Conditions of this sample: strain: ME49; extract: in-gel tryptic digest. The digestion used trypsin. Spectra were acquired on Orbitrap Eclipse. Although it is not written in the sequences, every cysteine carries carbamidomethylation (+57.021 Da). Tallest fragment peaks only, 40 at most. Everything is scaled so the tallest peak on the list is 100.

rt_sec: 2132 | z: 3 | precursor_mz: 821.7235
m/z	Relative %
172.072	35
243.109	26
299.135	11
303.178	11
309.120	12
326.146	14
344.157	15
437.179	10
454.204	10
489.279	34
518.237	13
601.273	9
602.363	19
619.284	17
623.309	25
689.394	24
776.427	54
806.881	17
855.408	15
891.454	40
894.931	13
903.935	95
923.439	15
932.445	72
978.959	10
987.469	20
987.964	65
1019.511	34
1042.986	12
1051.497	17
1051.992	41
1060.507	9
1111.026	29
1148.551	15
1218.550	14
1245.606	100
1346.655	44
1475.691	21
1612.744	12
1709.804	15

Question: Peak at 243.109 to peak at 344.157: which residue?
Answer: Gap 101.048: threonine (T), residue mass 101.048.

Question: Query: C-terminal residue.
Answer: Arginine, symbol R.

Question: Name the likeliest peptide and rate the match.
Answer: GNATQQGPPHETPEQDSSLSVAGR
Estimated confidence: very high

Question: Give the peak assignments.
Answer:
b2+: 172.072
b3+: 243.109
y3+: 303.178
b4-H2O+: 326.146
b4+: 344.157
b5-H2O+: 454.204
y5+: 489.279
y6+: 602.363
y12++: 623.309
y7+: 689.394
y8+: 776.427
y15++: 806.881
y16++: 855.408
y9+: 891.454
y17-H2O++: 894.931
y17++: 903.935
y18-H2O++: 923.439
y18++: 932.445
y19-H2O++: 987.469
y19-NH3++: 987.964
y10+: 1019.511
y20-H2O++: 1051.497
y20-NH3++: 1051.992
y20++: 1060.507
y21++: 1111.026
y11+: 1148.551
b12+: 1218.550
y12+: 1245.606
y13+: 1346.655
y14+: 1475.691
y15+: 1612.744
y16+: 1709.804

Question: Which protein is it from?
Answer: Uncharacterized protein (TGME49_217680, S8EUV4), residues 139 to 162.

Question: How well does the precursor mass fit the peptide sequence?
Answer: Calculated m/z 821.7213 implies an error of +2.6 ppm.

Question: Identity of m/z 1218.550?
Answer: The signal at m/z 1218.550 corresponds to b12+, namely the first 12 residues (GNATQQGPPHET), charge 1+.